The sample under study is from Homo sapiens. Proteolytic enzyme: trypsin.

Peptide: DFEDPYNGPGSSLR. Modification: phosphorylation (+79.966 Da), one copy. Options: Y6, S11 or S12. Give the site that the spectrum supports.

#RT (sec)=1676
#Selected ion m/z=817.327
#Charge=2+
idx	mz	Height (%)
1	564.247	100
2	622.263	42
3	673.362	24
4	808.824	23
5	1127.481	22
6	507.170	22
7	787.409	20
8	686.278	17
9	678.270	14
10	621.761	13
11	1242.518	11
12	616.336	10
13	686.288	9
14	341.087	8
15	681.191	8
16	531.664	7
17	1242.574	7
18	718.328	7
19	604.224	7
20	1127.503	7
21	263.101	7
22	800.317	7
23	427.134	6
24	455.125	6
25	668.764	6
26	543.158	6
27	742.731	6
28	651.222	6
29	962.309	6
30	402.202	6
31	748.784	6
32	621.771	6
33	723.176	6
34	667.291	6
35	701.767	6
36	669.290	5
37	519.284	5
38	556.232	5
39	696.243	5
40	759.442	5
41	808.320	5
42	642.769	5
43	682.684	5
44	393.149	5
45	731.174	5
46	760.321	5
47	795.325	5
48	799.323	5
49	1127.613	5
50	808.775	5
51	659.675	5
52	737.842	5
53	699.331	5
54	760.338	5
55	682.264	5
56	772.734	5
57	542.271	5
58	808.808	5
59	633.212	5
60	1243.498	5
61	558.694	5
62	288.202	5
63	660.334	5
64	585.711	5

A modification at Y6 accounts for y6 at 616.336, y7 at 673.362 and y8 at 787.409, whereas one at S11 does not. The site that agrees with y6 at 616.336, y7 at 673.362 and y8 at 787.409 is Y6 and not S12. The residue carrying it is Y6: DFEDPY(ph)NGPGSSLR.

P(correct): 99%
Assignments: 263.101 [b2], 288.202 [y2], 341.087 [internal-PY(ph)], 507.170 [b4], 519.284 [y5], 564.247 [y10^2], 604.224 [b5], 616.336 [y6], 621.761 [y11^2], 673.362 [y7], 686.278 [y12^2], 787.409 [y8], 808.320 [precursor-H2O^2], 808.824 [precursor-NH3^2], 1127.481 [y10], 1242.518 [y11]